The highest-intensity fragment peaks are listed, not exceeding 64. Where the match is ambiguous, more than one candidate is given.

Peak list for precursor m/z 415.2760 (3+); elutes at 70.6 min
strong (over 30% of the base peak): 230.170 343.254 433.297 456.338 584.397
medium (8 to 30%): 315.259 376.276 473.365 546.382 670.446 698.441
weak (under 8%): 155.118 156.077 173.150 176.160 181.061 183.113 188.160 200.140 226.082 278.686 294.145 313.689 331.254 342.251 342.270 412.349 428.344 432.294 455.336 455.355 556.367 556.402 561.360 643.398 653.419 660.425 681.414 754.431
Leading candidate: [TMT6plex]-ILQNLGK[TMT6plex]
P(correct): 99%
Mods: a TMT 6/10/11-plex tag on the N-terminus and a TMT 6/10/11-plex tag on K7; Formula: C51[13C]8H104N12[15N]2O14; Theoretical neutral mass: 1242.8066 Da; Error: -0.3 ppm; Matched intensity: 86%; Protein match: Amphiphysin (Amph, Q7KLE5); Protein positions: 24-30
Peak annotations: y2 (433.297), b1 (343.254), b2 (456.338), b3 (584.397), whole tag (230.170), y1 (376.276), b4 (698.441), a1 (315.259), a4 (670.446), y3 (546.382), a3 (556.402), a2 (428.344), y4-NH3 (643.398), b4-NH3 (681.414), y4 (660.425)

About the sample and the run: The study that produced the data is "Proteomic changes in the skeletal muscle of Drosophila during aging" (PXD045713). The specimen is from Drosophila melanogaster. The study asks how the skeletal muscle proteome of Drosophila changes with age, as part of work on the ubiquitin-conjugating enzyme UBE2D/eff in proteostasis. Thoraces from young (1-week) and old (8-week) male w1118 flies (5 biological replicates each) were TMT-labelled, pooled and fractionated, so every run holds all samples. Recorded for this sample: run type: fraction series; strain: w1118; material: thorax (skeletal muscle), male; mixed conditions: age 1 week and 8 weeks; fraction: 14. The protein sample was treated with trypsin for digestion. How were the spectra acquired? On Orbitrap Fusion, using HCD.